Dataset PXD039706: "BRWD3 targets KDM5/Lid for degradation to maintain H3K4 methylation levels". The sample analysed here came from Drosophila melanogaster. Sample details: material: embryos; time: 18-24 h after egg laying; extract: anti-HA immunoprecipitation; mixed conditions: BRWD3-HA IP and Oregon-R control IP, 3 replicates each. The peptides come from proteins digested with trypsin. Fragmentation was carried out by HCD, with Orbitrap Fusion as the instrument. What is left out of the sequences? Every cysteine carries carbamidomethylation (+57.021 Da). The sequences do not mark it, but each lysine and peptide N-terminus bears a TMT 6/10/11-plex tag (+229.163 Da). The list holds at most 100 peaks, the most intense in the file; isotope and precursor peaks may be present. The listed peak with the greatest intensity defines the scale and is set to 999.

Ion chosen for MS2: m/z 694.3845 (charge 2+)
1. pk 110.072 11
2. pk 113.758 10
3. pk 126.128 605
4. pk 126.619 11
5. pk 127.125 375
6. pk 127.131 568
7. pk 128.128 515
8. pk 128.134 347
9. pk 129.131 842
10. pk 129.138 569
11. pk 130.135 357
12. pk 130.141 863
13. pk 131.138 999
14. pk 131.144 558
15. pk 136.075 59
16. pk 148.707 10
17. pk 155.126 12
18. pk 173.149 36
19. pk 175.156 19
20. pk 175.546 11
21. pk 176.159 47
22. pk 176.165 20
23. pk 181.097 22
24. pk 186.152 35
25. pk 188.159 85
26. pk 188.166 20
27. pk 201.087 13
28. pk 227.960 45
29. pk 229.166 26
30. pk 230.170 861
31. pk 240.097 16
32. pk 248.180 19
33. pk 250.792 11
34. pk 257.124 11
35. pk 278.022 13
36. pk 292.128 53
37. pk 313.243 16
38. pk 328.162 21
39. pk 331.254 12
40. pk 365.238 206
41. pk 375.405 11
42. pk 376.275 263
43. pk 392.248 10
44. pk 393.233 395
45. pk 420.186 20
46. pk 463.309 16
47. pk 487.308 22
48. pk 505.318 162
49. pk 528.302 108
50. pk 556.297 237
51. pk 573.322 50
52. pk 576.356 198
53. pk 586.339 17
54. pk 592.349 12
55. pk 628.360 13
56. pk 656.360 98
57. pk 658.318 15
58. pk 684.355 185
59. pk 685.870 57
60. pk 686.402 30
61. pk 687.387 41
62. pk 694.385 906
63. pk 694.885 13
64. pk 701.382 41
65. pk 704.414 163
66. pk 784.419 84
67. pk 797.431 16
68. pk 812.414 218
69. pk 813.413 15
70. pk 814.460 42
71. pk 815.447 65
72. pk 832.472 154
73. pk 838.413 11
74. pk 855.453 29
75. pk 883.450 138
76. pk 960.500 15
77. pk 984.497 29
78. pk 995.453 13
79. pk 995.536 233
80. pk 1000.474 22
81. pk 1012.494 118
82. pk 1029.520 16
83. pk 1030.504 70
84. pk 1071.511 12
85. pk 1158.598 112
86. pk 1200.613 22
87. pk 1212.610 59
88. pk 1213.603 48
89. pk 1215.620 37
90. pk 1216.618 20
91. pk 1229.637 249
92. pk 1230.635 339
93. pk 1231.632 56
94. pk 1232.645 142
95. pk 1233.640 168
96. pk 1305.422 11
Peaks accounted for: tag reporter 126.128, tag reporter 127.125, tag reporter 127.131, tag reporter 128.128, tag reporter 128.134, tag reporter 129.131, tag reporter 129.138, tag reporter 130.135, tag reporter 130.141, tag reporter 131.138, tag reporter 131.144, Y immonium 136.075, int(AE) 201.087, whole tag 230.170, int(QQ) 257.124, int(YQ) 292.128, int(QQA) 328.162, a1 365.238, y1 376.275, b1 393.233, int(YQQ) 420.186, y2-H2O 487.308, y2 505.318, a2 528.302, b2 556.297, y3 576.356, a3 656.360, b3 684.355, p-NH3²⁺ 685.870, y4-H2O 686.402, y4-NH3 687.387, p²⁺ 694.385, p²⁺ iso1 694.885, y4 704.414, a4 784.419, b4 812.414, b4 iso1 813.413, y5-H2O 814.460, y5-NH3 815.447, y5 832.472, a5 855.453, b5 883.450, a6 984.497, y6 995.536, b6 1012.494
Assignment: YYQQAEK - 99%
PTMs: only the fixed ones; Theoretical neutral mass: 1386.7549 Da; Explained intensity: 85%; Bonds covered: 6 of 6; Protein match: Xaa-Pro aminopeptidase ApepP (ApepP, Q9VJG0); Protein positions: 78-84; Taxon: Drosophila melanogaster; Order not fixed by the main ion series: none